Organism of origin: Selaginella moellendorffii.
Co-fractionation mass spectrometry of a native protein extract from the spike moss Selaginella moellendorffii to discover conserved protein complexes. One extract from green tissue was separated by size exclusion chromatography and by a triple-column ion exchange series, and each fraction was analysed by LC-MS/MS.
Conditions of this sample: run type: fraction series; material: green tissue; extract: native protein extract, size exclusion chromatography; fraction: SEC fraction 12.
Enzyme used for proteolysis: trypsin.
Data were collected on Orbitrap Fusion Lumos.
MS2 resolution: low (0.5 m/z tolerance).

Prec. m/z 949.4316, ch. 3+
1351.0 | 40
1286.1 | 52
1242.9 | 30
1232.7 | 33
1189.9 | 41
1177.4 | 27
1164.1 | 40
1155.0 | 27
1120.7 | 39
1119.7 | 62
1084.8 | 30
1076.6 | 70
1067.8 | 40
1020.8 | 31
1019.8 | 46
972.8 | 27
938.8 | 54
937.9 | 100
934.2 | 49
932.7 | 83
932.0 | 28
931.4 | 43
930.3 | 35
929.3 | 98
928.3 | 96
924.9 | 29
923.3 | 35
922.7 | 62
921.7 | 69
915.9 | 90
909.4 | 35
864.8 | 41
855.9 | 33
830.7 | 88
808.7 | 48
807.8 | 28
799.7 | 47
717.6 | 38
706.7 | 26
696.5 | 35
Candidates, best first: {"HPVAPSNSLSYAENFLYM(+15.99)LDSM(+15.99)GDR": "highly likely, 90%"}
PTMs: oxidation on M18 and oxidation on M22; Explained intensity: 17%; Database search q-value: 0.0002
What each peak is: 929.3: y15(2+), 1019.8: b18(2+), 864.8: b16(2+), 696.5: y6, 1232.7: y10, 807.8: b15(2+), 972.8: y16(2+), 1177.4: b21(2+)